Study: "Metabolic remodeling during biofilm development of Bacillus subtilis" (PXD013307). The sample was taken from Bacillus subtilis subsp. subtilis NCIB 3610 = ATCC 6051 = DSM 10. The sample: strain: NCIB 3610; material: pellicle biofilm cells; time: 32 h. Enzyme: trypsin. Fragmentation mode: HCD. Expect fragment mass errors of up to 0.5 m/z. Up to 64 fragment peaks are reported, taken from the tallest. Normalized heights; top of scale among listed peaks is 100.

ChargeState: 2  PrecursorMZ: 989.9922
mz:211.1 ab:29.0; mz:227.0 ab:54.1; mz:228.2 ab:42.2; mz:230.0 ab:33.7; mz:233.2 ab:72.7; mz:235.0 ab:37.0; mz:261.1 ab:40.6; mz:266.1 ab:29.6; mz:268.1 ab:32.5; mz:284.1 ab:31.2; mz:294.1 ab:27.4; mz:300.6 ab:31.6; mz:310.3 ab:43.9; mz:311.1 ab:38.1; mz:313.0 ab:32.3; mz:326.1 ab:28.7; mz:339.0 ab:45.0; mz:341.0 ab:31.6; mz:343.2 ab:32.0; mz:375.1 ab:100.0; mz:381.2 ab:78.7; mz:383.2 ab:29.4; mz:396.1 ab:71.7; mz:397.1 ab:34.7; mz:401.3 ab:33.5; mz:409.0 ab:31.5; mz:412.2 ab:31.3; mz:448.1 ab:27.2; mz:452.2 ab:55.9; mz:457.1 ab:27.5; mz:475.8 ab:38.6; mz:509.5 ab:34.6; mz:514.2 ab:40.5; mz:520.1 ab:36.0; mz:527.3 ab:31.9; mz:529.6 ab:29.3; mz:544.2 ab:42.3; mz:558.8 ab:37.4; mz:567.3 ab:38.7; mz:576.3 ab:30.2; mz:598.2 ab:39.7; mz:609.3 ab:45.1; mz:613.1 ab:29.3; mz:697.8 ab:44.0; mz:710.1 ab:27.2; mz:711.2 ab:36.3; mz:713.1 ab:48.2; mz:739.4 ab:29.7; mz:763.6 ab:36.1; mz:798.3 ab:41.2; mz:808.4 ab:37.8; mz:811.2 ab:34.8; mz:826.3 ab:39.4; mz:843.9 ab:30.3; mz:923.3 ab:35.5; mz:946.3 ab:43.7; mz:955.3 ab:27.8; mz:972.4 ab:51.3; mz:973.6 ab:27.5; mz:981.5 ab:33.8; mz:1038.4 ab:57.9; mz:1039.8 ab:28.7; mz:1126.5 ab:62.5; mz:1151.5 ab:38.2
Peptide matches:
  (-17.03)-QNIGMVFQHFHLYPHK - fairly high
PTMs: cyclisation to pyroglutamate on the N-terminus
Precursor error: +1.3 ppm
Explained intensity: 14%
Neutral mass: 1977.970 Da
Residues whose order the peaks leave open: Q1-I3, M5-H9, F10-L12, H15-K16
Ions assigned:
  381.2 y_3
  396.1 b_4
  1038.4 b_9
  339.0 b_3
  544.2 y_4
  284.1 y_2
  266.1 y_2-H2O